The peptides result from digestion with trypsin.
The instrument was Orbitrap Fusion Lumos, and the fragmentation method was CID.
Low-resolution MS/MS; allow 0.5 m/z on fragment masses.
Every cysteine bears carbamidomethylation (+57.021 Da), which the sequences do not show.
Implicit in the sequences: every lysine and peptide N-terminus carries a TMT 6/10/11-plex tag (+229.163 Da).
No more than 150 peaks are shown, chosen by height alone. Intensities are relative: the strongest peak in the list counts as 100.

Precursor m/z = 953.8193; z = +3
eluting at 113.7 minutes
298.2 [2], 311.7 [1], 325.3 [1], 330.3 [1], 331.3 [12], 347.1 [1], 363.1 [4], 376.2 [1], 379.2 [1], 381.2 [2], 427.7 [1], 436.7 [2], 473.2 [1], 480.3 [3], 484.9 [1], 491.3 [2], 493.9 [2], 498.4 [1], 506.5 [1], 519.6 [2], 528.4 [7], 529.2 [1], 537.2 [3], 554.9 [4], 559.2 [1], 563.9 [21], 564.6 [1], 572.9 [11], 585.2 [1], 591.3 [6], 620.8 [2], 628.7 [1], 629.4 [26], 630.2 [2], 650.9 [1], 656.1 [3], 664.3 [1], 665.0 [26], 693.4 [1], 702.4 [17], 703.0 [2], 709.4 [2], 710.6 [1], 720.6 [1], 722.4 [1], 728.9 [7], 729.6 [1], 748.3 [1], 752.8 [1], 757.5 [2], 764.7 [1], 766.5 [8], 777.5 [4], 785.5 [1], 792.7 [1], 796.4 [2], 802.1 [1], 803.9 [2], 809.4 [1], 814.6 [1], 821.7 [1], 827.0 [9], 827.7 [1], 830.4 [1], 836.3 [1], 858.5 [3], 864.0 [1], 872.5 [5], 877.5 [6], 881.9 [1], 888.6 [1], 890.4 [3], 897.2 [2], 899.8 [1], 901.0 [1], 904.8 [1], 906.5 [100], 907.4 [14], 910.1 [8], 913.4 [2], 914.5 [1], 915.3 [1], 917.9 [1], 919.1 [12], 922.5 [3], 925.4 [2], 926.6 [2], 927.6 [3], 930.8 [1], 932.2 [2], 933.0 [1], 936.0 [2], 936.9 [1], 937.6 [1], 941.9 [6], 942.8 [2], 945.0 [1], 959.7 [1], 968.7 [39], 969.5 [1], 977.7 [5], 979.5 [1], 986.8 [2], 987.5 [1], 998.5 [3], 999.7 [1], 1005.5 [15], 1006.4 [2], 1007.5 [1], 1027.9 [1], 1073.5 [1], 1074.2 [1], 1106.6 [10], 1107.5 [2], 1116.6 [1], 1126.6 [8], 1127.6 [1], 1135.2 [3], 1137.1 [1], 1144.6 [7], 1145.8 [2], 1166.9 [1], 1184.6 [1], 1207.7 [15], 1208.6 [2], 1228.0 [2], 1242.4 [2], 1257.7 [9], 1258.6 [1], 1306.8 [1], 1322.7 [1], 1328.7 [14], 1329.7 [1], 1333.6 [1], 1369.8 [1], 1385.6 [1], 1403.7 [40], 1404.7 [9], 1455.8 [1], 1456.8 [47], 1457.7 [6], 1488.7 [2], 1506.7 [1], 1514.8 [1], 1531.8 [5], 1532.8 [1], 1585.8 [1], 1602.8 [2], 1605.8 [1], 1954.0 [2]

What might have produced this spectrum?
  TPPPSYNSALAQPVTTVPSMGETER	0.99

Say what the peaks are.
| m/z | ion |
|---|---|
| 906.5 | y8 |
| 1456.8 | b12 |
| 1403.7 | y13 |
| 968.7 | b17-18(2+) or b7-18 |
| 629.4 | b10(2+) |
| 665.0 | b11(2+) |
| 702.4 | y13(2+) |
| 1005.5 | y9 |
| 1207.7 | y11 |
| 1328.7 | b11 |
| 907.4 | y8 M+1 |
| 331.3 | b1 |
| 919.1 | b16-18(2+) |
| 572.9 | b9(2+) |
| 1106.6 | y10 |
| 1404.7 | y13 M+1 |
| 1257.7 | b10 |
| 827.0 | b14(2+) |
| 1126.6 | b9-18 or b20-18(2+) |
| 766.5 | y14(2+) |
| 1144.6 | b9 |
| 728.9 | b12(2+) |
| 877.5 | b15(2+) |
| 591.3 | y5 |
| 1457.7 | b12 M+1 |
| 1531.8 | y14 |
| 872.5 | b6 |
| 977.7 | b17(2+) |
| 777.5 | b13(2+) |
| 1135.2 | b20(2+) |
| 858.5 | y16(2+) |
| 1107.5 | y10 M+1 |
| 709.4 | b5 |
| 1145.8 | b9 M+1 |
| 1208.6 | y11 M+1 |
| 1006.4 | y9 M+1 |
| 1329.7 | b11 M+1 |
| 710.6 | b5 M+1 |
| 1532.8 | y14 M+1 |
| 1258.6 | b10 M+1 |

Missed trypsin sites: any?
The peptide contains none.

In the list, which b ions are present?
b1, b5, b6, b9, b10, b11, b12, b13, b14, b15, b17 and b20.

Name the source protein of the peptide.
UV radiation resistance-associated gene protein (UVRAG, Q9P2Y5), residues 518 to 542.